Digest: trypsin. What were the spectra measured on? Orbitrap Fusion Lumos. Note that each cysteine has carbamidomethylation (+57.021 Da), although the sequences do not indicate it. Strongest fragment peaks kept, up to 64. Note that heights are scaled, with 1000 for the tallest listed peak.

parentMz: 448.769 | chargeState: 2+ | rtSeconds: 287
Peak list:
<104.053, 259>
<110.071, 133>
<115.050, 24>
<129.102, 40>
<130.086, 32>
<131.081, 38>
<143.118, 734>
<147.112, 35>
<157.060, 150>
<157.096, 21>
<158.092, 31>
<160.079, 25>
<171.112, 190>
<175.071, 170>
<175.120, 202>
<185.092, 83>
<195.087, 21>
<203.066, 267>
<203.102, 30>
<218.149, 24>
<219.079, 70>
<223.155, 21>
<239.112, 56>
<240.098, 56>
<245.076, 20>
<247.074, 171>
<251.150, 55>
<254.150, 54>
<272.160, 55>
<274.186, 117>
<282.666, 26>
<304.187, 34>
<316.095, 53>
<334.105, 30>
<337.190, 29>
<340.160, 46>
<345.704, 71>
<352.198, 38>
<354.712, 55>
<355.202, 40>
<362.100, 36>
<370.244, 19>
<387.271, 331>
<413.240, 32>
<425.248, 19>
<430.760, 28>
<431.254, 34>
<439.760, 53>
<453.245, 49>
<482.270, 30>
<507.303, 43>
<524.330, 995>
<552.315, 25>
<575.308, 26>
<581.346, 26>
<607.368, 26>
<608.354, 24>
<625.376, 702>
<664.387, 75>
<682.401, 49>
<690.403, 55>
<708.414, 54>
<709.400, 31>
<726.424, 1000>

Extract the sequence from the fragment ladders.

Precursor m/z = 448.769, charge = 2+, neutral mass = 895.523 Da.

y series read C-terminus first; origin at water plus a proton (19.018):
y1 175.120: +156.102 = R
y2 274.186: +99.066 = V
y3 387.271: +113.085 = L/I
y4 524.330: +137.059 = H
y5 625.376: +101.046 = T
y6 726.424: +101.048 = T
MH+ minus the last y ion: 170.11 = a gap, perhaps A + V, or G + L/I

b fragments, read from the N-terminus, starting with one proton (1.007):
b2 171.112: +170.105 = a gap, perhaps A + V, or G + L/I
b3 272.160: +101.048 = T

From these steps alone: <170.105>TTHLVR. Read L as L or I.

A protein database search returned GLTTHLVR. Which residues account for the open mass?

GL accounts for the 170.105 gap (calc. 170.106).
The peptide's calculated mass is 895.524 Da.

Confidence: very high, 99%
Fragment assignments: 110.07 (H immonium), 143.12 (a2), 158.09 (y1-NH3), 171.11 (b2), 175.12 (y1), 185.09 (int. TT-H2O), 203.10 (int. TT), 223.16 (int. HL-CO), 239.11 (int. TH), 251.15 (int. HL), 254.15 (b3-H2O), 272.16 (b3), 274.19 (y2), 304.19 (y5-H2O^2+), 340.16 (int. TTH), 352.20 (int. THL), 354.71 (y6-H2O^2+), 370.24 (y3-NH3), 387.27 (y3), 439.76 (prec-H2O^2+), 453.25 (int. LTTH), 507.30 (y4-NH3), 524.33 (y4), 607.37 (y5-H2O), 608.35 (y5-NH3), 625.38 (y5), 708.41 (y6-H2O), 709.40 (y6-NH3), 726.42 (y6)